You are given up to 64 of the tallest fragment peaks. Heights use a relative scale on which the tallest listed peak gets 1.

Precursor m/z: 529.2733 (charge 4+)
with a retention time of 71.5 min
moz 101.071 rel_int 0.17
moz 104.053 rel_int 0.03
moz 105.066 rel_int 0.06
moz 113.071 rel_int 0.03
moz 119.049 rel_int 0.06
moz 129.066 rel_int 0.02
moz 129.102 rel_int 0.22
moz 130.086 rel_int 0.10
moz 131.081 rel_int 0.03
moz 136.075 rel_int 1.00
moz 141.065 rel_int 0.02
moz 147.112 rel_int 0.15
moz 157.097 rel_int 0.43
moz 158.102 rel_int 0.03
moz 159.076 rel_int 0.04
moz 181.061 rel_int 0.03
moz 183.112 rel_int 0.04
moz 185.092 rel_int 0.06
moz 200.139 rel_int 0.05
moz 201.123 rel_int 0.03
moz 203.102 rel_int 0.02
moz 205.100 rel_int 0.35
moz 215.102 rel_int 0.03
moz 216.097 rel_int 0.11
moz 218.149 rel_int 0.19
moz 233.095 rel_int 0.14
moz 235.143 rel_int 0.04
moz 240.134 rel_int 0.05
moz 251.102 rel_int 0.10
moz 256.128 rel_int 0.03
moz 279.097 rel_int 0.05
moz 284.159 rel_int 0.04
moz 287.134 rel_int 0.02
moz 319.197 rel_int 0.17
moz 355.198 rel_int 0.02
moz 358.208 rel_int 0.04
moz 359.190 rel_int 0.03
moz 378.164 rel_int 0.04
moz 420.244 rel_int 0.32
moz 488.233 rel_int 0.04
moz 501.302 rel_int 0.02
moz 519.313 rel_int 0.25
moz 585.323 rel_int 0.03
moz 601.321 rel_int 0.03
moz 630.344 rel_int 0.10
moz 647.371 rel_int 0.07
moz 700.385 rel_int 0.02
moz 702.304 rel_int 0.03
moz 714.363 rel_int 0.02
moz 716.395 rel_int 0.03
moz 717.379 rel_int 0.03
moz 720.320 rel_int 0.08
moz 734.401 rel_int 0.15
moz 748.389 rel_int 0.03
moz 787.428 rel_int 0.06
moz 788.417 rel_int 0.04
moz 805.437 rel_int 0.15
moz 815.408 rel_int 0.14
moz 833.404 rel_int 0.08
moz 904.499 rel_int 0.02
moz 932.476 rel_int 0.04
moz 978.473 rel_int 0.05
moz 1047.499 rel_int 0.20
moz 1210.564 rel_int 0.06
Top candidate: TMTEKEIVDYVASQVTTAK [0.99]
Mods: none
Precursor mass error: +1.3 ppm
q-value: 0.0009
Peaks accounted for: 101.071 Imm-Q, 104.053 Imm-M, 129.102 y1-H2O+, 130.086 y1-NH3+, 131.081 AS-CO internal, 136.075 Imm-Y, 141.065 AS-H2O internal, 147.112 y1+, 159.076 AS internal, 185.092 TT-H2O internal, 200.139 y2-H2O+, 201.123 y2-NH3+, 203.102 TT internal, 205.100 a2+, 215.102 VD internal, 216.097 SQ internal, 218.149 y2+, 233.095 b2+, 251.102 DY-CO internal, 279.097 DY internal, 287.134 b5-H2O++, 319.197 y3+, 359.190 y7-NH3++, 378.164 VDY internal, 420.244 y4+, 488.233 TEKE internal, 501.302 y5-H2O+, 519.313 y5+, 630.344 y6-NH3+, 647.371 y6+, 702.304 b6-H2O+, 716.395 y7-H2O+, 717.379 y7-NH3+, 720.320 b6+, 734.401 y7+, 787.428 y8-H2O+, 788.417 y8-NH3+, 805.437 y8+, 833.404 b7+, 904.499 y9+, 932.476 b8+, 1047.499 b9+, 1210.564 b10+

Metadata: The protease here was trypsin. Instrument = Q Exactive; fragmentation = HCD.